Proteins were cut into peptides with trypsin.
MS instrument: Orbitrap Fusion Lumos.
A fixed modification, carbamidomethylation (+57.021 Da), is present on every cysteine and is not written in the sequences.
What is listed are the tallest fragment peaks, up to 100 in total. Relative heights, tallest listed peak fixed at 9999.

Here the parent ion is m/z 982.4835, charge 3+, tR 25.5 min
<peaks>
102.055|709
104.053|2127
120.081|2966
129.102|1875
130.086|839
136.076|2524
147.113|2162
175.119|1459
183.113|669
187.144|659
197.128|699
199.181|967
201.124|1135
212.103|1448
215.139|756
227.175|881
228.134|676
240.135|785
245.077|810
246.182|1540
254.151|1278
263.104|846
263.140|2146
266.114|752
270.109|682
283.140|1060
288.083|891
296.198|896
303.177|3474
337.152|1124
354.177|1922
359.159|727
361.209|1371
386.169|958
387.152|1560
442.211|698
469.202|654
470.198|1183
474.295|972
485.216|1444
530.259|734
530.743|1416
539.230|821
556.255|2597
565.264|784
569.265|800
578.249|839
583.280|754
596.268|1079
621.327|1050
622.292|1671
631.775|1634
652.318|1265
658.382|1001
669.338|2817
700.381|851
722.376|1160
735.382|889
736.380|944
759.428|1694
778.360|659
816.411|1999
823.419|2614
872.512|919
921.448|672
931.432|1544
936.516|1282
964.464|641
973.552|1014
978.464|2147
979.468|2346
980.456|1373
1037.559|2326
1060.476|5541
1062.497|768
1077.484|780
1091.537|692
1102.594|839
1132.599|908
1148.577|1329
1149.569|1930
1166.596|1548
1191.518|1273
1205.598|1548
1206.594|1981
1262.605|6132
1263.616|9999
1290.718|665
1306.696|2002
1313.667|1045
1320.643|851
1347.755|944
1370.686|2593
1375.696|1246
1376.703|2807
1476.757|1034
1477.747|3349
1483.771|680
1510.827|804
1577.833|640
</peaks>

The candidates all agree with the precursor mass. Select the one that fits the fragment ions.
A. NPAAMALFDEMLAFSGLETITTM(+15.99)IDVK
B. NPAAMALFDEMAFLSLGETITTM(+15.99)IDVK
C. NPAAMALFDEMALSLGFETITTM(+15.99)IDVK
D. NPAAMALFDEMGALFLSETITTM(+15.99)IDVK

It's C: NPAAMALFDEMALSLGFETITTM(+15.99)IDVK.

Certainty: confident, 99%
Peaks accounted for: {"1060.476": "b10", "120.081": "F immonium", "669.338": "b7", "823.419": "y7", "556.255": "b6", "1370.686": "y12", "1037.559": "y9", "147.113": "y1", "104.053": "M immonium", "1306.696": "y12-CH4SO", "816.411": "b8", "1149.569": "y10-NH3", "354.177": "b4", "129.102": "y1-H2O", "759.428": "y7-CH4SO", "1166.596": "y10", "931.432": "b9", "246.182": "y2", "212.103": "b2", "485.216": "b5", "361.209": "y3", "1148.577": "y10-H2O", "936.516": "y8", "1191.518": "b11", "652.318": "b7-NH3", "722.376": "y6", "337.152": "b4-NH3", "283.140": "b3", "621.327": "y5", "1313.667": "y11", "973.552": "y9-CH4SO", "658.382": "y6-CH4SO", "474.295": "y4", "872.512": "y8-CH4SO", "130.086": "y1-NH3", "1102.594": "y10-CH4SO", "539.230": "b6-NH3", "240.135": "int PAA", "266.114": "b3-NH3", "102.055": "E immonium", "442.211": "int PAAMA", "1483.771": "y13"}
Another precursor seems to contribute: VNGDVTIGGGLGGEIGFDAGR, charge 2, m/z 980.99; its peaks: y1 175.119, y3 303.177, b4 386.169, y6 622.292, y7 735.382, y9 921.448, y10 978.464, y13 1205.598, y14 1262.605, y15 1375.696